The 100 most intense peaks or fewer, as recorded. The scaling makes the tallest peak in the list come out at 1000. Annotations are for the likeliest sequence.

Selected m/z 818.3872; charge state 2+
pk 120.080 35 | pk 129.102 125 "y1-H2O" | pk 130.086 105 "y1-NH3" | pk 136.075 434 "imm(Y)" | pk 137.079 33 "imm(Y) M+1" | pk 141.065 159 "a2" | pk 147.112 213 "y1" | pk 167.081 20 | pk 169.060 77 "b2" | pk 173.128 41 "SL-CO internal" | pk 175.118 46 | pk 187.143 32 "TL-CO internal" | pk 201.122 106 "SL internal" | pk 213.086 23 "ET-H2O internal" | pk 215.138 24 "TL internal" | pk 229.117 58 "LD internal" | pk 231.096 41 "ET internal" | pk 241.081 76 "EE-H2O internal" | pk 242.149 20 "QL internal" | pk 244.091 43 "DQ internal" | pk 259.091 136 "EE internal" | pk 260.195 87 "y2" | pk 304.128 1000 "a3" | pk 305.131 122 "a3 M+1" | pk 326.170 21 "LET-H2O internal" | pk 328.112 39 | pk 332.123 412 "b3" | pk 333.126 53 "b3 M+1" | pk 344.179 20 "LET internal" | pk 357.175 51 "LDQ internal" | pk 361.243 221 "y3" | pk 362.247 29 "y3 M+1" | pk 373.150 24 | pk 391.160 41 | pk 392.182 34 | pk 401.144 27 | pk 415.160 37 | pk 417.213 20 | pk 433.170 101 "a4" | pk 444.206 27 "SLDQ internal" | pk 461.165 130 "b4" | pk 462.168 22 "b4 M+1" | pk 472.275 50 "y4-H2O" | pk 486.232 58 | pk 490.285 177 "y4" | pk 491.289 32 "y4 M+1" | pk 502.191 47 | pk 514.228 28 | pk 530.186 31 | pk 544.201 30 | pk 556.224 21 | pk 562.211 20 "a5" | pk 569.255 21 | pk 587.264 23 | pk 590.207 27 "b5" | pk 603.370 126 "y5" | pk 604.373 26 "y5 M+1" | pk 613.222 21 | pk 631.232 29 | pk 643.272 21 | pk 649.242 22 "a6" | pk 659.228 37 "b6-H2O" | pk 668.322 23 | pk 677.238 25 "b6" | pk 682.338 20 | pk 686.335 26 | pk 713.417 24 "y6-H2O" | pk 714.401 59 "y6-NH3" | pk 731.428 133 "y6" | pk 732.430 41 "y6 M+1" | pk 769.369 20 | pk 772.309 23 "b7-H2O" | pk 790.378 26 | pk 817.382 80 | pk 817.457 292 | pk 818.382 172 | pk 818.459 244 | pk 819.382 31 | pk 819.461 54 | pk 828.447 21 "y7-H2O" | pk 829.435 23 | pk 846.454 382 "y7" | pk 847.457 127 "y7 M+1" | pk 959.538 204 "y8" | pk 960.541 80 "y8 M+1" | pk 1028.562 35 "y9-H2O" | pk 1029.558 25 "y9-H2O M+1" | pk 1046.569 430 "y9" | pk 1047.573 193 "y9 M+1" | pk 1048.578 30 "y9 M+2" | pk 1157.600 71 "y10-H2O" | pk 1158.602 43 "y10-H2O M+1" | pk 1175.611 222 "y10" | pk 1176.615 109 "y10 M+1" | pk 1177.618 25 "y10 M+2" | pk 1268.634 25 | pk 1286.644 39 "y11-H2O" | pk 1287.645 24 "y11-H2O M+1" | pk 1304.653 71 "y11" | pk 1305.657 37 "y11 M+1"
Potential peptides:
1) N(-nh3)AYEESLDQLETLK - likely

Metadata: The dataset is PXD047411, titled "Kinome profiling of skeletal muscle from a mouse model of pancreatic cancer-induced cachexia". The sample originates from Mus musculus. The sample was digested using trypsin. Fragmentation by HCD; spectra measured on Q Exactive HF.